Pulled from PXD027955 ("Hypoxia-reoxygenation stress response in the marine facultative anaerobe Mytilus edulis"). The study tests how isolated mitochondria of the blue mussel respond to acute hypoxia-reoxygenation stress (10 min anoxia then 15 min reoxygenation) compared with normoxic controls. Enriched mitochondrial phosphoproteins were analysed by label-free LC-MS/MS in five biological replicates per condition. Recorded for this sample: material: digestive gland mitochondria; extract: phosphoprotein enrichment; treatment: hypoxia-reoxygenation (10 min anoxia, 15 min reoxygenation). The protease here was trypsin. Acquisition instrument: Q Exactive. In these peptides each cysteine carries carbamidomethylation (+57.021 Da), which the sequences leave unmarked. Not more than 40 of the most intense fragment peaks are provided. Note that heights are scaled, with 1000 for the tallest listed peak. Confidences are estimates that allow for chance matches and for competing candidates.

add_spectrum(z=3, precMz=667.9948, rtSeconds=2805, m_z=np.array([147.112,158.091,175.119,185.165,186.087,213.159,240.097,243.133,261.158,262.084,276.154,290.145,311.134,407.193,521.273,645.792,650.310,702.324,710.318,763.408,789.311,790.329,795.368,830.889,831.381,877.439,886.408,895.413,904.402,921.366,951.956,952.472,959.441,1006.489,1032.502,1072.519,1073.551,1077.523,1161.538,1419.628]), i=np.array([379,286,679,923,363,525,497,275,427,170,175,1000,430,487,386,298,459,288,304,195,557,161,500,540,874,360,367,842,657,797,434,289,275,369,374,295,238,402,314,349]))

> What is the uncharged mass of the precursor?
(m/z − 1.00728) × 3 = 2000.963 Da.

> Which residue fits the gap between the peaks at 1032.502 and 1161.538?
The separation is 129.036, consistent with glutamate (E) at residue mass 129.043.

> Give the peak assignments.
290.145 (y2), 185.165 (a2), 895.413 (y15^2), 175.119 (y1), 904.402 (y7), 830.889 (y14^2), 213.159 (b2), 795.368 (y13^2), 951.956 (y16^2), 1032.502 (y8), 886.408 (y7-H2O), 1419.628 (y11), 1161.538 (y9), 710.318 (y11^2), 645.792 (y10^2), 158.091 (y1-NH3), 243.133 (internal-LE)

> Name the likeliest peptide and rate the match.
VLEAAVEEEKNQEKDDR (high, 99%)

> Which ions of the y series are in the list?
y1, y2, y7, y8, y9, y10, y11, y13, y14, y15 and y16.

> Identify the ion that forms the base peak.
m/z 290.145 is assigned as y2, that is, the last 2 residues (DR), charge 1+.

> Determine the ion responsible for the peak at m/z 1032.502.
m/z 1032.502, ion y8, the last 8 residues (KNQEKDDR), charge 1+.

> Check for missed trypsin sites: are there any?
Number missed: 2, directly after K10 and K14.